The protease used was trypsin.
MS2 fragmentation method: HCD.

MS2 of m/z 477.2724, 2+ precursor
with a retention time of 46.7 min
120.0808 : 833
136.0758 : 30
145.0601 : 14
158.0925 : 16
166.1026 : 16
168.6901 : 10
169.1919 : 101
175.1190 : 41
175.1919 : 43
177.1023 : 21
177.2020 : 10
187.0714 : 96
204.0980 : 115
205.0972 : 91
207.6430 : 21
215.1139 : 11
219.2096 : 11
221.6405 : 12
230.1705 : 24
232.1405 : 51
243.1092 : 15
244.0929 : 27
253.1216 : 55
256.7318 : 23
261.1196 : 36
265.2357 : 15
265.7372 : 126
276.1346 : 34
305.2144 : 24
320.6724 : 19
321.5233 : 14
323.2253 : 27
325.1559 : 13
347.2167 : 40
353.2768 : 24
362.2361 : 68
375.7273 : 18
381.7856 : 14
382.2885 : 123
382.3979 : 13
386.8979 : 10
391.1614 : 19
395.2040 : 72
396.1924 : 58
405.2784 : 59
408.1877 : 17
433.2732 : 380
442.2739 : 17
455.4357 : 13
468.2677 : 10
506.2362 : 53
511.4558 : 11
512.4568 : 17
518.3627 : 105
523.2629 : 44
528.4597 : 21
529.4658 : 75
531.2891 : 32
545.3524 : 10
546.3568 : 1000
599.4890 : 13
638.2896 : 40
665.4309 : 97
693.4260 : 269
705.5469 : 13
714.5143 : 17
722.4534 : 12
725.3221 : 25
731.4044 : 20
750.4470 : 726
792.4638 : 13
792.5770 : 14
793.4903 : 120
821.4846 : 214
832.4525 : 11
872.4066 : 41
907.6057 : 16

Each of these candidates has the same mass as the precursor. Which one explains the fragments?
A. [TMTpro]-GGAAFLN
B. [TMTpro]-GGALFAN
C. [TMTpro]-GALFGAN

[TMTpro]-GALFGAN (C).

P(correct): 99%
What each peak is: 204.0980 = y2, 261.1196 = y3, 408.1877 = y4, 362.2361 = b1, 433.2732 = b2, 546.3568 = b3, 693.4260 = b4, 750.4470 = b5, 821.4846 = b6, 187.0714 = y2-NH3, 243.1092 = y3-H2O, 244.0929 = y3-NH3, 391.1614 = y4-NH3, 405.2784 = a2, 518.3627 = a3, 665.4309 = a4, 722.4534 = a5, 793.4903 = a6, 468.2677 = p-H2O++, 177.1023 = internal FG-CO, 205.0972 = internal FG, 276.1346 = internal FGA, 120.0808 = imm F, 305.2144 = whole tag